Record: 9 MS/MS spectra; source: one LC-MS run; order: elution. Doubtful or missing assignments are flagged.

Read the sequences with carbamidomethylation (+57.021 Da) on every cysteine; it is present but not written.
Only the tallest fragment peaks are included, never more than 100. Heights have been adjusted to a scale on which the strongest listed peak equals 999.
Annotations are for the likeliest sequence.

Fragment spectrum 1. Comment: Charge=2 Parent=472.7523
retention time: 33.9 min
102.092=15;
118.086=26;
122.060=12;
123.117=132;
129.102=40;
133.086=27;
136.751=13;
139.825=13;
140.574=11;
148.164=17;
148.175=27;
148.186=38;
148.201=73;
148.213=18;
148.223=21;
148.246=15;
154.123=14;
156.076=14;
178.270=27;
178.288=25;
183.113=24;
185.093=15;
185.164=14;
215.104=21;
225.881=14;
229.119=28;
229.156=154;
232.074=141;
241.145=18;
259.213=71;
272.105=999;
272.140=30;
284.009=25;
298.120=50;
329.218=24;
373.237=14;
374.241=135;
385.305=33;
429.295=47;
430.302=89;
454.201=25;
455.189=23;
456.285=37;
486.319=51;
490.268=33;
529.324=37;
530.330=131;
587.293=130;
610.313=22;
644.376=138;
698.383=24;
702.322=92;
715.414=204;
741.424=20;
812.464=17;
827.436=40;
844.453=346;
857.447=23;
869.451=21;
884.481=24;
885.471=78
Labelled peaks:
118.086  y1 +V
456.285  b4
698.383  b7 +GNA
827.436  b8 +E
259.213  c2 +KL
374.241  c3 +D
530.330  c5 +VG
644.376  c6 +N
715.414  c7 +A
844.453  c8 +E
229.119  y2-H2O
610.313  b6-NH3
529.324  c5-H
329.218  a3
Candidate: KLDVGNAEV (good)
Modified residues: none; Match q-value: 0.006; Taxon: Homo sapiens

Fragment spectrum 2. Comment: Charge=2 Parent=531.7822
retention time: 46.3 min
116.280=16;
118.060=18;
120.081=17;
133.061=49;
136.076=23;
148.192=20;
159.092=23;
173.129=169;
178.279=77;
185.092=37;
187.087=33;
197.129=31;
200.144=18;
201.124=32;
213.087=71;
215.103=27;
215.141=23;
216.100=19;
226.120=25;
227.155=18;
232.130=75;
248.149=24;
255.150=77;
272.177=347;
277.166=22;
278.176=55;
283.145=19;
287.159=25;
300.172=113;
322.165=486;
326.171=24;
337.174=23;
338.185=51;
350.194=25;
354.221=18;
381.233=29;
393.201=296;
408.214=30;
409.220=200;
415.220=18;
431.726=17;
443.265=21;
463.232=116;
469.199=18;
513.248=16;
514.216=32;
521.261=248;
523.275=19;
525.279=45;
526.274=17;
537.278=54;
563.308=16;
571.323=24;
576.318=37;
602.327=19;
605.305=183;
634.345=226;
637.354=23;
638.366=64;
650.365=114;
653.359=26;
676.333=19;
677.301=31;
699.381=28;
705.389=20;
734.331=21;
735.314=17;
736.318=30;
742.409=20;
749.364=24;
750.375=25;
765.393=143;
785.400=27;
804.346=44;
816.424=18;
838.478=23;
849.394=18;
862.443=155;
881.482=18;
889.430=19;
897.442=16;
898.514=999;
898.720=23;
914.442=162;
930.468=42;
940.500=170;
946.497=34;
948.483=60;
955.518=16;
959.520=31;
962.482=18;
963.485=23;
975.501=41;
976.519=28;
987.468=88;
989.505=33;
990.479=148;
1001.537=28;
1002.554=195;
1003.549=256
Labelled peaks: none
Candidate: no peptide assigned

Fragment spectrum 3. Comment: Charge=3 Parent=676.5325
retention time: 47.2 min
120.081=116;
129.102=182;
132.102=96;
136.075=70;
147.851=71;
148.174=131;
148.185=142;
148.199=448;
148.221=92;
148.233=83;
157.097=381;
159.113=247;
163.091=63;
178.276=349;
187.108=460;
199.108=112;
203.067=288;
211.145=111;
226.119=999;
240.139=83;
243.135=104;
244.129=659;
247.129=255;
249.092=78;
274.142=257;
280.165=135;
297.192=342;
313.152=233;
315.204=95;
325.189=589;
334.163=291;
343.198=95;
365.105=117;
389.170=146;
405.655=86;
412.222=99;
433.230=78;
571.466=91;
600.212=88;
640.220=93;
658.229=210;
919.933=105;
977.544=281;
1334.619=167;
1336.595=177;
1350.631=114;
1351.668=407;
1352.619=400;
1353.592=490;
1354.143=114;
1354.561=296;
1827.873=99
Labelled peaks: none
Candidate: no reliable match

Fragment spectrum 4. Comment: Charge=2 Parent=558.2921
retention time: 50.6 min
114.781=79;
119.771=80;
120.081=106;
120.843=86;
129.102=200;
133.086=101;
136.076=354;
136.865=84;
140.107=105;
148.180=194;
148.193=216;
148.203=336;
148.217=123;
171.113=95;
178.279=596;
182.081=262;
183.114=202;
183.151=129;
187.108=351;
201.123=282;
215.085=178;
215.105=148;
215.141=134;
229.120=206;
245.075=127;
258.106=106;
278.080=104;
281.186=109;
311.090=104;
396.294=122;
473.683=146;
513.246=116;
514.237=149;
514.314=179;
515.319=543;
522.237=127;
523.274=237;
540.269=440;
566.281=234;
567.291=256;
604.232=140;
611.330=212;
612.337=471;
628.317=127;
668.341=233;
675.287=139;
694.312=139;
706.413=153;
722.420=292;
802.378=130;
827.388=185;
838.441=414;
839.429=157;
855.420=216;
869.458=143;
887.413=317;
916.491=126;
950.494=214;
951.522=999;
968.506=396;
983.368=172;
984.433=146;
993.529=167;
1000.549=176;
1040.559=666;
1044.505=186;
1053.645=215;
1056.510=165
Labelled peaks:
182.081  y1 +Y
722.420  y6
706.413  z6
869.458  z7 +Y
567.291  c4
668.341  c5 +T
838.441  c7 +IG
951.522  c8 +L
968.506  y8-H2O
916.491  b8-H2O
566.281  c4-H
136.076  imm Y
Candidate: ETYRTIGLY (fair)

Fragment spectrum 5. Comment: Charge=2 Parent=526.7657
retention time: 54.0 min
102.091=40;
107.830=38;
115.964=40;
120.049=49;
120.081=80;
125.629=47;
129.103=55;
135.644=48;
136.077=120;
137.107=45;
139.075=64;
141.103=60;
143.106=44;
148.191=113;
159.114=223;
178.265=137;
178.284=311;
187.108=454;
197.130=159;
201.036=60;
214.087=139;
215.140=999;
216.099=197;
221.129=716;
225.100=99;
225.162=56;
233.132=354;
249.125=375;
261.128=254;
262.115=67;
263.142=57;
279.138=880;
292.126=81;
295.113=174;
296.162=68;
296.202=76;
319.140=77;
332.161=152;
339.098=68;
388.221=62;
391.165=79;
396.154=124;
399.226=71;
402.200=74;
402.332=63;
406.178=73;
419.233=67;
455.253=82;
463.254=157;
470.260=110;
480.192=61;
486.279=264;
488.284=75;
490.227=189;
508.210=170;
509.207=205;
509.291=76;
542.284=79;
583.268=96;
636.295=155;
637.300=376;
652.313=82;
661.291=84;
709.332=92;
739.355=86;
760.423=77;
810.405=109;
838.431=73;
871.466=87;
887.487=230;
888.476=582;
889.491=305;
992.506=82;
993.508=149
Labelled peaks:
583.268  y5
739.355  y7 +GV
810.405  y8 +A
470.260  b5
871.466  b9
388.221  c4
760.423  c8
888.476  c9 +Q
296.162  b3-H2O
486.279  c5-H
215.140  a2
402.200  internal SVSQ
136.077  imm Y
Candidate: EIAGVSVSQY (fair)

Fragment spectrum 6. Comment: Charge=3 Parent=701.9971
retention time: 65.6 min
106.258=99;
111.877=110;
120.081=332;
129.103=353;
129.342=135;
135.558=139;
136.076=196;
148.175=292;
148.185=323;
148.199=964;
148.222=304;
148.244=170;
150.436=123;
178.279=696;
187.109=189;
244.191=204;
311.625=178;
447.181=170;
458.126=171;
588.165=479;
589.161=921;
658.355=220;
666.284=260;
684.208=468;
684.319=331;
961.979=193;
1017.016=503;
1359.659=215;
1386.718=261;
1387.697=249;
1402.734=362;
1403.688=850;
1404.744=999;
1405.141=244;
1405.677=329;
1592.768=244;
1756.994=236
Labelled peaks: none
Candidate: no confident match

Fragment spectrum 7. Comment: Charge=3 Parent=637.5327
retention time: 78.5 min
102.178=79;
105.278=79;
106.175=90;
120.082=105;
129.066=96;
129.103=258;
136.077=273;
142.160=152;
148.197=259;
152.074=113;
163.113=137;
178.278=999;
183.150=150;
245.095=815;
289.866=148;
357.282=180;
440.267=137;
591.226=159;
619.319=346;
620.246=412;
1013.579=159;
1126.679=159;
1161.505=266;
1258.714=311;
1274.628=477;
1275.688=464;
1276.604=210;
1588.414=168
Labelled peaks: none
Candidate: unknown

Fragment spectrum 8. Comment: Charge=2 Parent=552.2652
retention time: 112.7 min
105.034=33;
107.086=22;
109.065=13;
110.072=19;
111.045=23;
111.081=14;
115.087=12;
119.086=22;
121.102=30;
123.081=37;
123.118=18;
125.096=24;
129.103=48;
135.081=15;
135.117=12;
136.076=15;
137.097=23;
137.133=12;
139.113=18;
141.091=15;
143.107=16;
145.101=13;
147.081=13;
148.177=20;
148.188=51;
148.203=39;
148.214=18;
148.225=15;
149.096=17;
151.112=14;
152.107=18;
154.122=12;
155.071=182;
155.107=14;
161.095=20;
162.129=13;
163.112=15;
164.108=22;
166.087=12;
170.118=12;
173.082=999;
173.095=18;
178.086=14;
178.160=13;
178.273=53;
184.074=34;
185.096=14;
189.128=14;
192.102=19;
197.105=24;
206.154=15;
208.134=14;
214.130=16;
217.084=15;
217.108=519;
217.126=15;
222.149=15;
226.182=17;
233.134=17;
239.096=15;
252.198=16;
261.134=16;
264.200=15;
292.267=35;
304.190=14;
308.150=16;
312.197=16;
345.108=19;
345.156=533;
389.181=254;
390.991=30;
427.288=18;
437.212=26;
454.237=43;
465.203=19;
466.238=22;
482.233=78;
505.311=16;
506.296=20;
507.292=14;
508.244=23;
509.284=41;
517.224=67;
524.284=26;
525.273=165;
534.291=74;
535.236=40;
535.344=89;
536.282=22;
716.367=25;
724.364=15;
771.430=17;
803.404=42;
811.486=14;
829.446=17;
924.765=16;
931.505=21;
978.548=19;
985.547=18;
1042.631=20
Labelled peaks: none
Candidate: not identified

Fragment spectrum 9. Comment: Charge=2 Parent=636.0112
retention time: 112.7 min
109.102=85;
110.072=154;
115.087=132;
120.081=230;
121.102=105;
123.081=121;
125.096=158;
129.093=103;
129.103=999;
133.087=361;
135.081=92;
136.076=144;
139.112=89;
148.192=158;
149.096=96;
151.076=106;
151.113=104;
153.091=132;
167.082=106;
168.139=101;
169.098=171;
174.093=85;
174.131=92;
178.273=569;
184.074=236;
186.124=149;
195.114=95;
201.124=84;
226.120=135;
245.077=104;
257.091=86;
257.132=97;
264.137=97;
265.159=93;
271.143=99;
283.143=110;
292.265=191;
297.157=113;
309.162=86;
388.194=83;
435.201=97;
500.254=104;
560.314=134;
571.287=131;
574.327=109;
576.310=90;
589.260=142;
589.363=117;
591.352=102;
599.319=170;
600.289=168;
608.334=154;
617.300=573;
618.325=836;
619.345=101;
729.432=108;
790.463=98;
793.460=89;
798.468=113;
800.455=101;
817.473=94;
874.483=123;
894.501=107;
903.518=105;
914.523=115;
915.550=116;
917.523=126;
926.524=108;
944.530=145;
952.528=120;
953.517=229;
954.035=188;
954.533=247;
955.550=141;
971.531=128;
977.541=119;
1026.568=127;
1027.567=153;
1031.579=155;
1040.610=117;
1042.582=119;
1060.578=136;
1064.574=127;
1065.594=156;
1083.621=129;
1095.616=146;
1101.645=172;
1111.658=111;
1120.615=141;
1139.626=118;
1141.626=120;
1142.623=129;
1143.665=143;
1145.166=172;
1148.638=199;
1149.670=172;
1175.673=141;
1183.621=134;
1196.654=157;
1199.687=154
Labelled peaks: none
Candidate: no reliable match

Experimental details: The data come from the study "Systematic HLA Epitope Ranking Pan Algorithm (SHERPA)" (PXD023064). Sample organism: Homo sapiens. No protease was used to prepare these peptides. The mass spectrometer used was Orbitrap Fusion Lumos, with EThcD as the fragmentation method.